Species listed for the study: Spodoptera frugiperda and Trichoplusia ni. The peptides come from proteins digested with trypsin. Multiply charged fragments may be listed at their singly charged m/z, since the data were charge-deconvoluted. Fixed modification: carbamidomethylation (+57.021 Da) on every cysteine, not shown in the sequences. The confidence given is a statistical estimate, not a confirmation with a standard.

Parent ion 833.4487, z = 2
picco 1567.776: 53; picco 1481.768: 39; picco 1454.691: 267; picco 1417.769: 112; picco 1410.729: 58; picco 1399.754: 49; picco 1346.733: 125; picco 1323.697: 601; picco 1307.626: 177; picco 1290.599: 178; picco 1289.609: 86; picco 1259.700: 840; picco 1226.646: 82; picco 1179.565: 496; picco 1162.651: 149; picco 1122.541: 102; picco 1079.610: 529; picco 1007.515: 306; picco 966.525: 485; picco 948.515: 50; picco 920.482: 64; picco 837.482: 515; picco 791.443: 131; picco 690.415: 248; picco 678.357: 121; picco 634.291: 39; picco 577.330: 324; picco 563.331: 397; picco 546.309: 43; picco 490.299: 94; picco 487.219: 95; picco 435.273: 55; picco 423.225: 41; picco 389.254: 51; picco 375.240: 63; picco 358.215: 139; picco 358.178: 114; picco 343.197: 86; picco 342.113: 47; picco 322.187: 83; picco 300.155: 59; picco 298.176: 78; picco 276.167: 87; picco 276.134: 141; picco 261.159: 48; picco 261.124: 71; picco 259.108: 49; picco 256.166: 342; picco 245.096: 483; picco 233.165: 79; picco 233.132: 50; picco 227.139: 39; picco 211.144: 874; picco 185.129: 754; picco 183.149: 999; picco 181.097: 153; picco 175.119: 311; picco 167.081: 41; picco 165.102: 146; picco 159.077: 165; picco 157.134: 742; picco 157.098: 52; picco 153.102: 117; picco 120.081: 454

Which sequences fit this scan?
{"AIASPM[Oxidation]LEFLSTLTR": "very high, 99%"}

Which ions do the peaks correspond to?
1259.700 = y11-CH4SO, 185.129 = b2, 157.134 = a2, 1323.697 = y11, 1079.610 = y9, 837.482 = y7, 966.525 = y8, 245.096 = internal-PM[Oxidation], 120.081 = imm. F, 256.166 = b3, 577.330 = y5, 175.119 = y1, 690.415 = y6, 159.077 = internal-AS, 1162.651 = y10-CH4SO, 1346.733 = y12-CH4SO, 358.178 = internal-PM[Oxidation]L, 1417.769 = y13-CH4SO, 487.219 = internal-PM[Oxidation]LE, 490.299 = y4, 276.167 = y2, 343.197 = b4, 1226.646 = y10, 233.165 = internal-FL-CO, 1410.729 = y12, 389.254 = y3, 948.515 = y8-H2O, 261.159 = internal-FL, 634.291 = internal-PM[Oxidation]LEF, 1481.768 = y13

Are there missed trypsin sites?
There are none.

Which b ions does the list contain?
b2, b3 and b4.

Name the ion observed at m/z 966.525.
Peak at m/z 966.525, assigned y8: the last 8 residues (EFLSTLTR), charge 1+.